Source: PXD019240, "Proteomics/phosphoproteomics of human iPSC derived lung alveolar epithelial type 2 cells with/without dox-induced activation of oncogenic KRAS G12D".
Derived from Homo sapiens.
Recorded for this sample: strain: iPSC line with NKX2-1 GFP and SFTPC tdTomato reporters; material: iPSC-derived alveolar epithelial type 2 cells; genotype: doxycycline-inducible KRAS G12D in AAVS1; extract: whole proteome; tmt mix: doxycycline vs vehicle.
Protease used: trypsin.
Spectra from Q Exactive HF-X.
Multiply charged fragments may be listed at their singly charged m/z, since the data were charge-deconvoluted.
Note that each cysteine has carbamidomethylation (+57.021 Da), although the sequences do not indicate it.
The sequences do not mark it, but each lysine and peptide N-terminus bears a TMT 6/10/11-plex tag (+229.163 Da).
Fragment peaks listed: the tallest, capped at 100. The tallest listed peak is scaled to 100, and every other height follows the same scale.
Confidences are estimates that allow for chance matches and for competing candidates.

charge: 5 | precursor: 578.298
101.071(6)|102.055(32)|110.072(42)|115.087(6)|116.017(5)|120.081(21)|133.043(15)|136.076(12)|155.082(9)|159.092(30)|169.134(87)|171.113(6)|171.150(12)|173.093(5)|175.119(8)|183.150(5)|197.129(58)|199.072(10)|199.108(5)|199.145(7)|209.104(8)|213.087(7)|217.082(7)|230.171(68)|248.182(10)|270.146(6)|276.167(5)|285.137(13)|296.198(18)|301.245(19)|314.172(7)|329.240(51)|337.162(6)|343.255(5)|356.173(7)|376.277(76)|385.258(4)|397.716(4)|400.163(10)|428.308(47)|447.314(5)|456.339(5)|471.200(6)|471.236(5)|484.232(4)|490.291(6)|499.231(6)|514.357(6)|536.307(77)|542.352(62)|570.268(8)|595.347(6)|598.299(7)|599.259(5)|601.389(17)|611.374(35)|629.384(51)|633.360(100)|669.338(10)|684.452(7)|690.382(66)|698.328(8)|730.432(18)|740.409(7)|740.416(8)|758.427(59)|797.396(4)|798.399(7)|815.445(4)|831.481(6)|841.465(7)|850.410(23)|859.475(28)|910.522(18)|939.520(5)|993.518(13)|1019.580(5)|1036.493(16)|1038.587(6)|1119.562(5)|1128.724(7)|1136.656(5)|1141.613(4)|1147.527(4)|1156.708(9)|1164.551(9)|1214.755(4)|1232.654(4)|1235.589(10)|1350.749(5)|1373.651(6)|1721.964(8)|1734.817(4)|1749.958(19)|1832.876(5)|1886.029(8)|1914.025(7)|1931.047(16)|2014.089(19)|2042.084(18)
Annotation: y1+ +K 376.277, y2+ +C 536.307, y3+ +P 633.360, y4+ +G 690.382, y5+ +C 850.410, y6+ +W 1036.493, y7+ +Q 1164.551, y8+ +A 1235.589, y13+ 1832.876, b1+ +V 329.240, b2+ +V 428.308, b3+ +N 542.352, b4+ +S 629.384, b5+ +E 758.427, b6+ +T 859.475, y7-NH3+ 1147.527, b4-H2O+ 611.374, b5-H2O+ 740.416, b6-H2O+ 841.465, b9-H2O+ 1136.656, b11-H2O+ 1350.749, a1+ 301.245, a3+ 514.357, a4+ 601.389, a5+ 730.432, a6+ 831.481, internal GP 155.082, internal PV-CO 169.134, internal TP-CO 171.113, internal VV-CO 171.150, internal PV 197.129, internal SE-H2O 199.072, internal TP 199.108, internal VV 199.145, internal HA 209.104, internal SE 217.082, internal FH 285.137, internal PVV 296.198, internal VVD 314.172, internal HAQ 337.162, internal FHA 356.173, internal DFH 400.163, internal DFHA 471.200, internal FHAQ 484.232, internal VDFH 499.231, imm. Q 101.071, imm. E 102.055, imm. H 110.072, imm. F 120.081, imm. C(cam) 133.043, imm. W 159.092, tag ion 230.171
Putative peptide: VVNSETPVVVDFHAQWCGPCK
How sure: 0.99
Theoretical neutral mass: 2886.4563 Da; Explained intensity: 78%; Bonds covered: 15 of 20; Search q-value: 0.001; Protein: Thioredoxin, mitochondrial (TXN2, Q99757); Residues: 74-94; Neutral mass: 2886.454 Da; Order not shown by the fragments: P7-V8, V9-H13